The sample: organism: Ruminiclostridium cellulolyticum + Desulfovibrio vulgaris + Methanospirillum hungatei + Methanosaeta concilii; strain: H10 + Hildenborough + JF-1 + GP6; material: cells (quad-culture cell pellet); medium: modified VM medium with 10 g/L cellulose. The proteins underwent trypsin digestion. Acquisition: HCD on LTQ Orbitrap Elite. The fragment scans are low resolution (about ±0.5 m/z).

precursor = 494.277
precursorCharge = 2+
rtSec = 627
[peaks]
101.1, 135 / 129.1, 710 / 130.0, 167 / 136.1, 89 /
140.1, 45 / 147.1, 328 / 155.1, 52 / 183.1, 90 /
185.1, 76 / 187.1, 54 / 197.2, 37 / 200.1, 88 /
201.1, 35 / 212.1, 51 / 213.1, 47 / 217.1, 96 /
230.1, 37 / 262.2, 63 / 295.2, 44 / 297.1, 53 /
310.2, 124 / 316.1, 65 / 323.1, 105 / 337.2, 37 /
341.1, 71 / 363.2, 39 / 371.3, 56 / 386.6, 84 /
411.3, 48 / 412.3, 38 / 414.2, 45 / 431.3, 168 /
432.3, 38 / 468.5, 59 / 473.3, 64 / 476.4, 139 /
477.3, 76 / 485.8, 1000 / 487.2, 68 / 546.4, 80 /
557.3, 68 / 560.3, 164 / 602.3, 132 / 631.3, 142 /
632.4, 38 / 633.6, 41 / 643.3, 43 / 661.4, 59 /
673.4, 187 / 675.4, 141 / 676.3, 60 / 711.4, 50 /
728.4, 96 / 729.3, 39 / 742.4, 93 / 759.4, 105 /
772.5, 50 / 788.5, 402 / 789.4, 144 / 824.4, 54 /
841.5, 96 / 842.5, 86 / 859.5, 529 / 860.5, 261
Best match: KALEDNGIK - 0.99
Formula: C42H74N12O15
Theoretical neutral mass: 986.5397 Da
Explained intensity: 47%
Backbone bonds with an ion: 7 of 8
Protein: Iron-containing alcohol dehydrogenase (Ccel_0894, B8I8N3)
Organism: Ruminiclostridium cellulolyticum
Labelled peaks: 147.1: y1, 431.3: y4, 546.4: y5, 675.4: y6, 788.5: y7, 859.5: y8, 200.1: b2, 557.3: b5, 728.4: b7, 841.5: b8, 129.1: y1-H2O, 183.1: b2-NH3, 295.2: b3-H2O, 711.4: b7-NH3, 824.4: b8-NH3, 101.1: a1, 432.3: y4 M+1, 676.3: y6 M+1, 729.3: b7 M+1, 789.4: y7 M+1, 860.5: y8 M+1